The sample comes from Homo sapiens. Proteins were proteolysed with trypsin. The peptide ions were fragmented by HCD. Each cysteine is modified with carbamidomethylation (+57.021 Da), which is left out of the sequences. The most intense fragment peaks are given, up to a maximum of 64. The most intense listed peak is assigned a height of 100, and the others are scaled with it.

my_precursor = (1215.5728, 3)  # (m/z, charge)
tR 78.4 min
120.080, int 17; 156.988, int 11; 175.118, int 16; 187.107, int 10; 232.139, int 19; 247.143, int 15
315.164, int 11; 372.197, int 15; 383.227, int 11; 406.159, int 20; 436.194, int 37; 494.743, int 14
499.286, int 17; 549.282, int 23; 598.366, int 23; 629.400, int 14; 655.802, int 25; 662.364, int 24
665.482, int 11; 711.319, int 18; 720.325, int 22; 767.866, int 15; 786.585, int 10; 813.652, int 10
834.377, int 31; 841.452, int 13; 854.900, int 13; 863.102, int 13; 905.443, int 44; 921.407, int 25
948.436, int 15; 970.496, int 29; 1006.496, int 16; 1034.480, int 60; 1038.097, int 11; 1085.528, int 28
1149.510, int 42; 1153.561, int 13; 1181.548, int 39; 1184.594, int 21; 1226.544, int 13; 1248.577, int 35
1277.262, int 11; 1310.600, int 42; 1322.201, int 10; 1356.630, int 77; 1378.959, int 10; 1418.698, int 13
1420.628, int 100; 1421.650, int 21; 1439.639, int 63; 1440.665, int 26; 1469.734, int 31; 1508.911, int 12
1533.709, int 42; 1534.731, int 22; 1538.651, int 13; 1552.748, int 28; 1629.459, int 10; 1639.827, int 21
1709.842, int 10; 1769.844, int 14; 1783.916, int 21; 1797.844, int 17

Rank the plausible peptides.
#1 AFDRNTESLFEELSSAGSGLIGDVDEGADLLGM(ox)GR 0.99

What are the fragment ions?
- 120.080: Imm-F
- 175.118: y1
- 232.139: y2
- 315.164: internal GSGL
- 372.197: y4-CH4SO
- 406.159: internal FEE
- 436.194: y4
- 549.282: y5
- 598.366: y6-CH4SO
- 655.802: b11(2+)
- 662.364: y6
- 711.319: b12-H2O(2+)
- 720.325: b12(2+)
- 767.866: b13-H2O(2+)
- 834.377: b7
- 841.452: y9-CH4SO
- 854.900: b15-H2O(2+)
- 905.443: y9
- 921.407: b8
- 970.496: y10-CH4SO
- 1006.496: a9
- 1034.480: b9
- 1149.510: y11
- 1153.561: a10
- 1181.548: b10
- 1184.594: y12-CH4SO
- 1248.577: y12
- 1310.600: b11
- 1356.630: y14-CH4SO
- 1420.628: y14
- 1421.650: b12-H2O
- 1439.639: b12
- 1533.709: y15
- 1534.731: b13-H2O
- 1552.748: b13
- 1639.827: y17-CH4SO
- 1797.844: b16

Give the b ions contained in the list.
b7, b8, b9, b10, b11, b12, b13 and b16.

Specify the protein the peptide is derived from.
C-Jun-amino-terminal kinase-interacting protein 4 (SPAG9, O60271), residues 374 to 408.

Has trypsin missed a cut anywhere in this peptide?
1, on the C-terminal side of R4.